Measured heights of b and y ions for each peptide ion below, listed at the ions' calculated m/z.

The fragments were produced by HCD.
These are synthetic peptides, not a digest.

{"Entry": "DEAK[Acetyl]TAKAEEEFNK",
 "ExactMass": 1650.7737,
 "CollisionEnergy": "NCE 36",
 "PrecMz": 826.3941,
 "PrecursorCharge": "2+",
 "ions": {"147.113": [410, "y1"], "245.077": [999, "b2"], "261.156": [749, "y2"], "316.114": [320, "b3"], "408.224": [340, "y3"], "486.219": [190, "b4"], "537.267": [160, "y4"], "587.267": [280, "b5"], "658.304": [160, "b6"], "666.309": [160, "y5"], "668.841": [40, "y11++"], "704.359": [30, "y12++"], "786.399": [30, "b7"], "795.352": [140, "y6"], "857.436": [190, "b8"], "866.389": [370, "y7"], "986.479": [120, "b9"], "994.484": [240, "y8"], "1065.521": [230, "y9"], "1115.521": [80, "b10"], "1166.569": [360, "y10"], "1244.564": [90, "b11"]}}

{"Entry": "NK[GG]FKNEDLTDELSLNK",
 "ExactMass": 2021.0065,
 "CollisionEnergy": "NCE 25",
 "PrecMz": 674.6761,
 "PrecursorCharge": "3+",
 "ions": {"147.113": [140, "y1"], "261.156": [490, "y2"], "357.188": [360, "b2"], "374.240": [60, "y3"], "438.222": [90, "b6++"], "460.240": [100, "y8++"], "461.272": [340, "y4"], "495.736": [450, "b7++"], "504.257": [140, "b3"], "516.782": [40, "y9++"], "552.278": [360, "b8++"], "574.356": [290, "y5"], "602.801": [230, "b9++"], "632.351": [70, "b4"], "660.315": [200, "b10++"], "703.398": [320, "y6"], "724.836": [190, "b11++"], "746.394": [50, "b5"], "759.886": [80, "y13++"], "781.378": [170, "b12++"], "818.425": [889, "y7"], "824.894": [170, "b13++"], "833.420": [629, "y14++"], "875.437": [120, "b6"], "919.473": [999, "y8"], "938.458": [80, "b15++"], "990.464": [310, "b7"], "1032.557": [200, "y9"], "1103.548": [130, "b8"], "1147.584": [130, "y10"]}}

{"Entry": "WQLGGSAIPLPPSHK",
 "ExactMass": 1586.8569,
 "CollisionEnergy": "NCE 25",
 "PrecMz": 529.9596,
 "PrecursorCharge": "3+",
 "ions": {"147.113": [20, "y1"], "283.158": [220, "y5++"], "315.145": [130, "b2"], "388.227": [639, "y7++"], "428.229": [50, "b3"], "444.769": [40, "y8++"], "468.257": [40, "y4"], "565.309": [949, "y5"], "580.825": [20, "y12++"], "629.304": [50, "b6"], "637.367": [120, "y13++"], "678.393": [80, "y6"], "700.341": [410, "b7"], "775.446": [999, "y7"], "813.425": [240, "b8"], "1023.562": [10, "b10"]}}

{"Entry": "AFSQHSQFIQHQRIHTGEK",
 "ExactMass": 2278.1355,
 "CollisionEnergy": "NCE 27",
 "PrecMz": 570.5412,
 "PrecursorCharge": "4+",
 "ions": {"147.113": [60, "y1"], "219.113": [156, "b2"], "306.145": [24, "b3"], "333.177": [24, "y3"], "434.225": [24, "y4"], "553.297": [132, "y9++"], "571.283": [999, "y5"], "615.980": [205, "b15+++"], "617.326": [120, "y10++"], "658.673": [48, "y16+++"], "673.868": [60, "y11++"], "687.684": [915, "y17+++"], "711.684": [36, "b18+++"], "736.707": [349, "y18+++"], "747.402": [96, "y12++"], "811.432": [24, "y13++"], "854.948": [120, "y14++"], "923.466": [108, "b15++"], "933.421": [36, "b8"]}}

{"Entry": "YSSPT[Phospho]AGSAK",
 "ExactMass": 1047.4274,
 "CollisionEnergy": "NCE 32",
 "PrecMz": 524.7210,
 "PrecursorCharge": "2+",
 "ions": {"147.113": [180, "y1"], "218.150": [80, "y2"], "251.103": [769, "b2"], "305.182": [110, "y3"], "338.135": [40, "b3"], "356.157": [999, "y7++"], "362.203": [549, "y4"], "399.673": [579, "y8++"], "433.241": [779, "y5"], "711.307": [529, "y7"], "798.339": [859, "y8"], "885.371": [789, "y9"]}}

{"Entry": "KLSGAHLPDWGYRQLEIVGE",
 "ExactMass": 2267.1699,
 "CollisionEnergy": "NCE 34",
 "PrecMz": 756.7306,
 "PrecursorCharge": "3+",
 "ions": {"148.060": [581, "y1"], "205.082": [999, "y2"], "242.186": [51, "b2"], "297.672": [102, "b6++"], "304.150": [184, "y3"], "354.214": [61, "b7++"], "417.234": [10, "y4"], "457.277": [82, "b5"], "460.253": [41, "b9++"], "553.293": [10, "b10++"], "594.336": [235, "b6"], "707.420": [418, "b7"], "741.386": [71, "b13++"], "805.415": [71, "b14++"], "861.957": [102, "b15++"], "919.500": [112, "b9"], "926.479": [999, "b16++"], "983.021": [438, "b17++"], "1032.555": [122, "b18++"], "1061.066": [41, "b19++"], "1105.579": [20, "b10"], "1163.605": [31, "y10"]}}

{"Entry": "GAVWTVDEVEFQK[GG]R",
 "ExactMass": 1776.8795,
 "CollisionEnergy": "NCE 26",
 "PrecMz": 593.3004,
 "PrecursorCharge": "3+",
 "ions": {"129.066": [60, "b2"], "175.119": [60, "y1"], "228.134": [210, "b3"], "346.696": [50, "y4++"], "411.217": [20, "y5++"], "414.214": [80, "b4"], "417.257": [80, "y2"], "460.751": [30, "y6++"], "515.261": [40, "b5"], "525.272": [30, "y7++"], "545.315": [150, "y3"], "582.786": [150, "y8++"], "632.320": [220, "y9++"], "682.844": [589, "y10++"], "692.384": [300, "y4"], "775.884": [999, "y11++"], "821.426": [370, "y5"], "825.418": [120, "y12++"], "858.399": [10, "b8"], "920.495": [140, "y6"], "1049.537": [60, "y7"], "1164.564": [160, "y8"], "1263.633": [60, "y9"], "1364.680": [30, "y10"]}}

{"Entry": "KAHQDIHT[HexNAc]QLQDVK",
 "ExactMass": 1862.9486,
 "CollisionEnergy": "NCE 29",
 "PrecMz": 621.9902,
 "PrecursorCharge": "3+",
 "ions": {"147.113": [200, "y1"], "246.181": [999, "y2"], "337.198": [50, "b3"], "415.717": [60, "b7++"], "465.257": [60, "b4"], "580.284": [480, "b5"], "602.351": [70, "y5"], "693.368": [190, "b6"], "700.357": [80, "y10++"], "730.409": [60, "y6"], "830.427": [220, "b7"]}}